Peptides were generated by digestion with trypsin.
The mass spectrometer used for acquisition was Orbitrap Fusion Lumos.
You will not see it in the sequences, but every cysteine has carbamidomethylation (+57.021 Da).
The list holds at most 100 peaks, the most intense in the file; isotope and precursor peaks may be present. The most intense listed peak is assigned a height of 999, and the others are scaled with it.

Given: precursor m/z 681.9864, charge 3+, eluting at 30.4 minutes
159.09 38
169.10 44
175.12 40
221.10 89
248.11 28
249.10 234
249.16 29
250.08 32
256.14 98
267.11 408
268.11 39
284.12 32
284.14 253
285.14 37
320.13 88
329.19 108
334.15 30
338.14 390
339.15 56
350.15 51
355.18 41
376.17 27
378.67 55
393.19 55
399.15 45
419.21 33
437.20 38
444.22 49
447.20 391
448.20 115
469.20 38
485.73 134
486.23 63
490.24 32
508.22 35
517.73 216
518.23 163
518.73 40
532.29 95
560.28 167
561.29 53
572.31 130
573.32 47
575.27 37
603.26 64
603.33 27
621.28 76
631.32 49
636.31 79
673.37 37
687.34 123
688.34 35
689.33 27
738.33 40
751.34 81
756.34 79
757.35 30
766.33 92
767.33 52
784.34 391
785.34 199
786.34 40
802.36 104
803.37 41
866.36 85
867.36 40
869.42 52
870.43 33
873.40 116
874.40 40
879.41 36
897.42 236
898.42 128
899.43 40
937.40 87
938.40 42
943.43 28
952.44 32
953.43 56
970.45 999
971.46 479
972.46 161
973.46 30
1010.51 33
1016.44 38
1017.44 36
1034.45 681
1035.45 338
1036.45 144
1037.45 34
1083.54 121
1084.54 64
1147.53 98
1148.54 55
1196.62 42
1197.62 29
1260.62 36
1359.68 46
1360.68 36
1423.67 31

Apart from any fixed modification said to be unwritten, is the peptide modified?
Yes, list oxidation on M15.

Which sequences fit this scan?
EHAPWYIIPADDKDM(+15.99)AR [99%]

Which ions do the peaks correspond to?
y1 at 175.12 | y3 at 393.19 | y4 at 508.22 | y5 at 636.31 | y6 at 751.34 | y6^2+ at 376.17 | y7 at 866.36 | y8 at 937.40 | y8^2+ at 469.20 | y9 at 1034.45 | y9^2+ at 517.73 | y10 at 1147.53 | y11 at 1260.62 | y12 at 1423.67 | b2 at 267.11 | b3 at 338.14 | b5 at 621.28 | b6 at 784.34 | b7 at 897.42 | b8 at 1010.51 | y3-64 at 329.19 | y4-64 at 444.22 | y5-64 at 572.31 | y6-64 at 687.34 | y7-64 at 802.36 | y8-64 at 873.40 | y8-64^2+ at 437.20 | y9-64 at 970.45 | y9-18 at 1016.44 | y9-64^2+ at 485.73 | y10-64 at 1083.54 | y11-64 at 1196.62 | y12-64 at 1359.68 | b2-18 at 249.10 | b3-18 at 320.13 | b5-18 at 603.26 | b6-18 at 766.33 | b7-18 at 879.41 | a6 at 756.34 | a7 at 869.42 | AP internal at 169.10 | PW-28 internal at 256.14 | PAD internal at 284.12 | PW internal at 284.14 | WY internal at 350.15 | APW internal at 355.18 | PADD internal at 399.15 | PWY internal at 447.20 | APWY internal at 518.23 | PWYI internal at 560.28 | PWYII internal at 673.37 | Imm-W at 159.09 | b2 iso1 at 268.11 | PW internal iso1 at 285.14 | b3 iso1 at 339.15 | PWY internal iso1 at 448.20 | y9-64^2+ iso1 at 486.23 | PWYI internal iso1 at 561.29 | y5-64 iso1 at 573.32 | y6-64 iso1 at 688.34 | a6 iso1 at 757.35 | b6-18 iso1 at 767.33 | b6 iso1 at 785.34 | b6 iso2 at 786.34 | y7-64 iso1 at 803.37 | y7 iso1 at 867.36 | a7 iso1 at 870.43 | y8-64 iso1 at 874.40 | b7 iso1 at 898.42 | b7 iso2 at 899.43 | y8 iso1 at 938.40 | y9-64 iso1 at 971.46 | y9-64 iso2 at 972.46 | y9-64 iso3 at 973.46 | y9-18 iso1 at 1017.44 | y9 iso1 at 1035.45 | y9 iso2 at 1036.45 | y9 iso3 at 1037.45 | y10-64 iso1 at 1084.54 | y10 iso1 at 1148.54 | y11-64 iso1 at 1197.62 | y12-64 iso1 at 1360.68